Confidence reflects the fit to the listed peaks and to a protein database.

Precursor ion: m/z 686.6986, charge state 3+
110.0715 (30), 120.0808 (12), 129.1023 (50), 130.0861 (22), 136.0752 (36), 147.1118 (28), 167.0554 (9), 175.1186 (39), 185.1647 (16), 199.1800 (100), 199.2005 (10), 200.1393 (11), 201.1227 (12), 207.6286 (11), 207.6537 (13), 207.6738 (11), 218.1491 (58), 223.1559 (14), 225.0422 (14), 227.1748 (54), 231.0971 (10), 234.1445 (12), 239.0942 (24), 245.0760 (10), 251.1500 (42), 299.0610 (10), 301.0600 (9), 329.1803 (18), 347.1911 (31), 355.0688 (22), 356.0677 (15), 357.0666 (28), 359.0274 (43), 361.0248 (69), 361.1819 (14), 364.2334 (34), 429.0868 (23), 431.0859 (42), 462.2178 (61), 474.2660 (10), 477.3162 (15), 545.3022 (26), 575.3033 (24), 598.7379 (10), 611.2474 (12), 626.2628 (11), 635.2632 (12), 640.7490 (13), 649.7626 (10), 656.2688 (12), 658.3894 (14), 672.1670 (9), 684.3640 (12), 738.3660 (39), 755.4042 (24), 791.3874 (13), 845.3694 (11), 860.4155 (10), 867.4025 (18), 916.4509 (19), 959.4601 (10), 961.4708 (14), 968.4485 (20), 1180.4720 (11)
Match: IILHLKDEQTEYLN(+0.98)EAK
Reliability: 99%
Runners-up: -
Modified residues: deamidation on N14 | Formula: C92H148N22O31 | Mass error: +2.9 ppm | Precursor neutral mass: 2057.074 Da | Order not shown by the fragments: L3-H4, L5-Q9
Peak annotations:
y1	147.11
y2	218.15
y3	347.19
y4	462.22
y5	575.30
y6	738.37
y7	867.40
y8	968.45
y13++	791.39
y15++	916.45
b2	227.17
b4	477.32
y1-H2O	129.10
y1-NH3	130.09
y2-H2O	200.14
y2-NH3	201.12
y3-H2O	329.18
a2	199.18
int(LH-CO)	223.16
int(TE)	231.10
int(DE)	245.08
int(LH)	251.15
int(ILH)	364.23
imm(H)	110.07
imm(Y)	136.08

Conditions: Digested with trypsin. Precursors were fragmented using HCD; instrument: Q Exactive.